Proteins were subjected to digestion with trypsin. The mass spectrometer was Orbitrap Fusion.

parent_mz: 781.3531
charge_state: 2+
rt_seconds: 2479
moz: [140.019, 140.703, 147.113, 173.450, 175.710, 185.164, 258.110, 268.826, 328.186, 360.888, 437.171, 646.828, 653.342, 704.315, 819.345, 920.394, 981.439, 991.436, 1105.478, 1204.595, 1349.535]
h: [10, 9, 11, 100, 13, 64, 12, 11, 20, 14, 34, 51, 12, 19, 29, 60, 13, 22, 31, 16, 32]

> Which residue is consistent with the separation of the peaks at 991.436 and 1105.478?
The gap is 114.042, which matches asparagine (N), residue mass 114.043.

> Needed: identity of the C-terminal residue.
The residue is lysine (K).

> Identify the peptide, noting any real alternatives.
#1 LVDENATDNQDAEK (99%)

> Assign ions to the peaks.
147.11 (y(1)+) | 704.32 (y(6)+) | 819.35 (y(7)+) | 920.39 (y(8)+) | 991.44 (y(9)+) | 1105.48 (y(10)+) | 1349.54 (y(12)+) | 328.19 (b(3)+) | 185.16 (a(2)+)

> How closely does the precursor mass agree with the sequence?
The m/z calculates to 781.3525, so the error is +0.8 ppm.

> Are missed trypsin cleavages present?
None present.

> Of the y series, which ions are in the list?
y1, y6, y7, y8, y9, y10 and y12.